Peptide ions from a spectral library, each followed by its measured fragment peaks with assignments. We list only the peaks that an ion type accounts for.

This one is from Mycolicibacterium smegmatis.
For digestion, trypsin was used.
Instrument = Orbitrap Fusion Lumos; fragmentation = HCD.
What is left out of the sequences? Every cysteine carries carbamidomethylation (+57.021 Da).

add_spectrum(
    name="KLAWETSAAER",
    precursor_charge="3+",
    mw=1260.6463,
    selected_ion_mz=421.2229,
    msms=[(159.091, 20, "imm(W)"), (175.118, 45, "y1"), (201.086, 7, "internal AE"), (242.185, 8, "b2"), (258.122, 18, "internal AW"), (304.160, 24, "y2"), (313.222, 13, "b3"), (375.197, 100, "y3"), (446.234, 91, "y4"), (515.255, 7, "y5-H2O"), (533.265, 99, "y5"), (628.343, 18, "b5"), (634.312, 40, "y6"), (711.380, 6, "b6-H2O"), (745.345, 15, "y7-H2O")]
)
Match probability: 99%

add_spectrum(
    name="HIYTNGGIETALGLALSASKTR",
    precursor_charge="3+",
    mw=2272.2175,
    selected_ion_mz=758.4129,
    msms=[(173.128, 36, "internal LS-CO"), (201.123, 15, "internal LS"), (223.154, 49, "a2"), (251.150, 42, "b2"), (534.758, 24, "b10-H2O++"), (570.274, 37, "b11-H2O++"), (649.361, 37, "y6"), (664.334, 32, "b13++"), (743.343, 24, "b7"), (762.443, 52, "y7"), (833.481, 75, "y8"), (856.428, 17, "b8"), (930.508, 15, "y19++"), (946.567, 14, "y9"), (967.461, 13, "b9-H2O"), (985.470, 35, "b9"), (1003.584, 100, "y10"), (1012.042, 65, "y20++"), (1116.667, 29, "y11"), (1157.548, 26, "b11"), (1327.653, 17, "b13")]
)
Match probability: 99%